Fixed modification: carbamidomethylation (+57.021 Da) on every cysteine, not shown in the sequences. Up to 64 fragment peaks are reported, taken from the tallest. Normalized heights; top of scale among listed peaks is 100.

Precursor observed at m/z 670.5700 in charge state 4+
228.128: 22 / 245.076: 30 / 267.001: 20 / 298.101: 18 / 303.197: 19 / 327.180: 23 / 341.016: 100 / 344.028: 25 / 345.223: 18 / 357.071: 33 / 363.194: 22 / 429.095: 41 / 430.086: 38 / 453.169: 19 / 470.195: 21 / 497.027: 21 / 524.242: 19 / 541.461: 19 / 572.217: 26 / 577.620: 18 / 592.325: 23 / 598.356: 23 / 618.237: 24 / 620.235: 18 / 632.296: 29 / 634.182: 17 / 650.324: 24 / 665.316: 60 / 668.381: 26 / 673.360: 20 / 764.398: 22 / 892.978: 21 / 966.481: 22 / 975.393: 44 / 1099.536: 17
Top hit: QGEESSIEDLMDLVQQIVSFHM[+15.9949]K
Est. probability: 60%
Interpreted peaks:
| m/z | ion |
|---|---|
| 665.316 | y5+ |
| 975.393 | b9+ |
| 650.324 | y16+++ |
| 618.237 | b6+ |
| 298.101 | b3-NH3+ |

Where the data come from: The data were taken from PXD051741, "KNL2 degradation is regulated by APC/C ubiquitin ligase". Origin (species): Arabidopsis thaliana. Sample details: extract: IgG bead affinity purification, in-gel tryptic digest. The digesting enzyme was trypsin. Data were collected on maXis.